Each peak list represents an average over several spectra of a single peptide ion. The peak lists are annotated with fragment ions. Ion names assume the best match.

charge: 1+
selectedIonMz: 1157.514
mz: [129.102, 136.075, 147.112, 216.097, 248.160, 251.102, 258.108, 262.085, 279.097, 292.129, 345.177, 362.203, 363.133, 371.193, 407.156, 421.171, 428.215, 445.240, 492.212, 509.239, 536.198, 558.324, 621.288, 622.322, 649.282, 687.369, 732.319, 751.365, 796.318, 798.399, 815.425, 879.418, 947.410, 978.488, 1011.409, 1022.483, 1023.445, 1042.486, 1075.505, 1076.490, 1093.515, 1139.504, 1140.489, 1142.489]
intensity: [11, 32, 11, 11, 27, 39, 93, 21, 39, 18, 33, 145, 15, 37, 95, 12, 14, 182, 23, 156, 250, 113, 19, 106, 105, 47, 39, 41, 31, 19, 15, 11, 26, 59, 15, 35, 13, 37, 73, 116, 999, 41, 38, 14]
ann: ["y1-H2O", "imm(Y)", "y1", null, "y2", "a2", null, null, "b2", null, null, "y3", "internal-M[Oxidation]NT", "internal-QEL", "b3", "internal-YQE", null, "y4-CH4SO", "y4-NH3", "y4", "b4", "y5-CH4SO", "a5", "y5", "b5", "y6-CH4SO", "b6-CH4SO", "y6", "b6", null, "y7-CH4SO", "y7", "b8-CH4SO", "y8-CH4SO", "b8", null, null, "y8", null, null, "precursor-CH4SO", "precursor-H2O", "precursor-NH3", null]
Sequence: DYQELM[Oxidation]NTK
Chance of being right: 0.99
Formula: C48H76N12O19S
Theoretical neutral mass: 1156.5070 Da
Matched intensity: 86%
Protein: Keratin, type II cytoskeletal 1 (KRT1, P04264)
Position in protein: 464-472
Taxon: Homo sapiens
Residues the ladder does not order: none

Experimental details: The sample was taken from Homo sapiens. Ions fragmented via HCD.